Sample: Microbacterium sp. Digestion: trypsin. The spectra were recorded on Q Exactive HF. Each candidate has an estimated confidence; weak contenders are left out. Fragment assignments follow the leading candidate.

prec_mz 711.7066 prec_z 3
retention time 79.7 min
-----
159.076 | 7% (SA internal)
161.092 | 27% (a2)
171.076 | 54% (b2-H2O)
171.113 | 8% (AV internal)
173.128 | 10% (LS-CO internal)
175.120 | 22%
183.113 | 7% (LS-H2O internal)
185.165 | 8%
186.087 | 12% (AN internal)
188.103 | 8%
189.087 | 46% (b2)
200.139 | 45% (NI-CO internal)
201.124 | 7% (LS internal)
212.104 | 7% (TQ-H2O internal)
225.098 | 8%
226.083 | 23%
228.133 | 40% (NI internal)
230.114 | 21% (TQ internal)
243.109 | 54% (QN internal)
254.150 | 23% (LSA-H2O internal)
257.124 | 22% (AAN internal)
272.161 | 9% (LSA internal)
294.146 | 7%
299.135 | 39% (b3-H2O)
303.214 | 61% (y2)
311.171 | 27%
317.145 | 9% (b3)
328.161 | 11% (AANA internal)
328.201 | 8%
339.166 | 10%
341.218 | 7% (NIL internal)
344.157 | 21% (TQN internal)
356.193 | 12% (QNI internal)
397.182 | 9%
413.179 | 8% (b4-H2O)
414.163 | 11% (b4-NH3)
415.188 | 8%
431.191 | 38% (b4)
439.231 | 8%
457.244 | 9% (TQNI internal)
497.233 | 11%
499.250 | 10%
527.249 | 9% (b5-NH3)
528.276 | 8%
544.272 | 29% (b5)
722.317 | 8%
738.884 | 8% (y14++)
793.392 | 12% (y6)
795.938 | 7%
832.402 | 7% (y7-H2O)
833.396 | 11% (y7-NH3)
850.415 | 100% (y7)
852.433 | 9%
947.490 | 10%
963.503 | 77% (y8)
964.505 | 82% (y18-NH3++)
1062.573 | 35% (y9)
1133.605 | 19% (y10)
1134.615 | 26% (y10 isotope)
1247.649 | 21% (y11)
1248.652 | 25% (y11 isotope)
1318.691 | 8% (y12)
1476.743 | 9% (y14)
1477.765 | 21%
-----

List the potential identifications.
STQNILSAANAVIGNNFDRK
P(correct): 99%

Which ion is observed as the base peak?
The m/z 850.415 peak is y7, meaning the last 7 residues (GNNFDRK), charge 1+.

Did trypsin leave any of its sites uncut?
The chain stayed uncut after R19, which makes 1.

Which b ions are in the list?
b2, b3, b4 and b5.